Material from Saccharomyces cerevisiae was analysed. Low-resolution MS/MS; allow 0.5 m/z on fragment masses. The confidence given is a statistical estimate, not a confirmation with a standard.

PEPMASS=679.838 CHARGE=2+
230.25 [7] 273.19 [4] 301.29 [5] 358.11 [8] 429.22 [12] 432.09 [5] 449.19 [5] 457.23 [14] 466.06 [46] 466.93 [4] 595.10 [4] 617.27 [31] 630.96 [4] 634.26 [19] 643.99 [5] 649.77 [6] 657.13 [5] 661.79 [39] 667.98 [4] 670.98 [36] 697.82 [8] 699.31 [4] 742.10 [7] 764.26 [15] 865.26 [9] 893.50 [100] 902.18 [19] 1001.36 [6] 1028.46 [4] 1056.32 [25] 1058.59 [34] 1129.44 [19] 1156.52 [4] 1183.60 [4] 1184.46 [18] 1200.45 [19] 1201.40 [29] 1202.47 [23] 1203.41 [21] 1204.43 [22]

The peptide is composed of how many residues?
Length: 9 residues.

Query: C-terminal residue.
R = arginine.

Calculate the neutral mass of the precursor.
The neutral mass is 1357.661 Da, from (m/z − 1.00728) × 2.

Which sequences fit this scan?
(tmt)-AGVC(cam)FEYQR
Assignment confidence: 99%

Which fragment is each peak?
466.06	y(3)
595.10	y(4)
742.10	y(5)
902.18	y(6)
1001.36	y(7)
1058.59	y(8)
301.29	b(1)
358.11	b(2)
457.23	b(3)
617.27	b(4)
764.26	b(5)
893.50	b(6)
1056.32	b(7)
1184.46	b(8)
449.19	y(3)-NH3
273.19	a(1)
429.22	a(3)
865.26	a(6)
1028.46	a(7)
1156.52	a(8)
670.98	precursor-H2O++
466.93	y(3) 13C

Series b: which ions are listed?
b1, b2, b3, b4, b5, b6, b7 and b8.

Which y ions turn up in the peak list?
y3, y4, y5, y6, y7 and y8.